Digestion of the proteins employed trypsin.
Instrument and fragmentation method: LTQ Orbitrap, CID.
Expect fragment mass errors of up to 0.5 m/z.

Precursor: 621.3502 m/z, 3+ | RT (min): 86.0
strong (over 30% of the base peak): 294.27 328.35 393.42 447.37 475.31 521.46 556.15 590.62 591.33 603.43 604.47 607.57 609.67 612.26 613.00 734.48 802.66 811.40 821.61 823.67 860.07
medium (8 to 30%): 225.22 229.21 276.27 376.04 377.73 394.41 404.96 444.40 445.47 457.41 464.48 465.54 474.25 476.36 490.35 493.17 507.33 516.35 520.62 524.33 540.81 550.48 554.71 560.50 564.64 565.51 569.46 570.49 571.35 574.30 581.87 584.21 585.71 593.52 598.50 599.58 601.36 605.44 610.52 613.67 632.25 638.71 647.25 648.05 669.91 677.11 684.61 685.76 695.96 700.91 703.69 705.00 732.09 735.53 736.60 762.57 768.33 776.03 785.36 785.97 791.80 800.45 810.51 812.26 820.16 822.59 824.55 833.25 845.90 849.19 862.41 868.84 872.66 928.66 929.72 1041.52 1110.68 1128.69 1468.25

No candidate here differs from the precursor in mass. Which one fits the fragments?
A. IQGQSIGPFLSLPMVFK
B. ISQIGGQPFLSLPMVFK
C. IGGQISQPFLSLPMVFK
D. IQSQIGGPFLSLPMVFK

Candidate D.

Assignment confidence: probable, 90%
What each peak is:
y2	294.27
y3	393.42
y4	524.33
y6	734.48
y7	821.61
y12(2+)	647.25
y13(2+)	703.69
y15(2+)	811.40
b4	457.41
b5	570.49
b7	684.61
b9	928.66
b10	1041.52
b10(2+)	521.46
b11	1128.69
b13(2+)	669.91
b15(2+)	785.36
y2-18	276.27
y4-17	507.33
y5-18	603.43
b2-17	225.22
b11-18(2+)	556.15
y3 M+1	394.41
y7 M+1	822.59
b9 M+1	929.72